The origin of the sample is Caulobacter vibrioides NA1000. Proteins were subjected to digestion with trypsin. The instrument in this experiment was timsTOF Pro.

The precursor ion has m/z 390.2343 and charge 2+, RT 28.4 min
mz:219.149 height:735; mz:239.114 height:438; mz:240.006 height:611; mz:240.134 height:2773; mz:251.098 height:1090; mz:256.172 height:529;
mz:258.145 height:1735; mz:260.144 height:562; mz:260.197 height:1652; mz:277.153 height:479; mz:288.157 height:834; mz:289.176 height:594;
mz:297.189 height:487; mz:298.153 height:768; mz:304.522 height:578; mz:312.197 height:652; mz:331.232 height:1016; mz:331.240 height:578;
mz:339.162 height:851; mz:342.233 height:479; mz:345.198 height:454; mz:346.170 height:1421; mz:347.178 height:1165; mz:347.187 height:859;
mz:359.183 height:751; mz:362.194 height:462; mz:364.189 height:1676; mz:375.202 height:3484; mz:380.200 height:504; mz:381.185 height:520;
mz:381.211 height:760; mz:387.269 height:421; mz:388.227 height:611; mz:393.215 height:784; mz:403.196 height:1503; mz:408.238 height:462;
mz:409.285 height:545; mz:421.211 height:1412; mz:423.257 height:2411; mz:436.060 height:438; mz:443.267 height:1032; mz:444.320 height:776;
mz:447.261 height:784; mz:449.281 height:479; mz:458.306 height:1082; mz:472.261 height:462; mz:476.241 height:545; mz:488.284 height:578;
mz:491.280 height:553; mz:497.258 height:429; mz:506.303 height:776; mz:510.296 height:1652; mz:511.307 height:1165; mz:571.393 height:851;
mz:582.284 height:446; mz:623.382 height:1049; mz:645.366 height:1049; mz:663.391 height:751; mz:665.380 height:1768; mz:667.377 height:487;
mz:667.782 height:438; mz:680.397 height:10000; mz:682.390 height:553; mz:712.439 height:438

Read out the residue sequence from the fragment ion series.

The uncharged mass of the precursor at m/z 390.2343 (2+) is 778.454 Da.

Series: y; read from: C-terminus; start: water plus a proton (19.018):
y2 260.197: +241.179 = a gap that could be K + L/I
y3 423.257: +163.060 = Y
y4 510.296: +87.039 = S
y5 623.382: +113.086 = L/I
y6 680.397: +57.015 = G
Mass difference, last y ion to MH+: 99.06 = V

Result: VGLSY(241.179 Da), incomplete where a mass is shown. I and L are not distinguished.

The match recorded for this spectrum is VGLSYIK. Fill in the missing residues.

IK weighs 241.179, for the gap of 241.179.
Peptide mass: 778.459 Da (calculated).

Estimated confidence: 90%
Explained peaks:
| m/z | ion |
|---|---|
| 240.134 | internal GLS-H2O |
| 258.145 | internal GLS |
| 260.197 | y2 |
| 312.197 | y5(2+) |
| 364.189 | internal LSY |
| 421.211 | internal GLSY |
| 423.257 | y3 |
| 510.296 | y4 |
| 623.382 | y5 |
| 680.397 | y6 |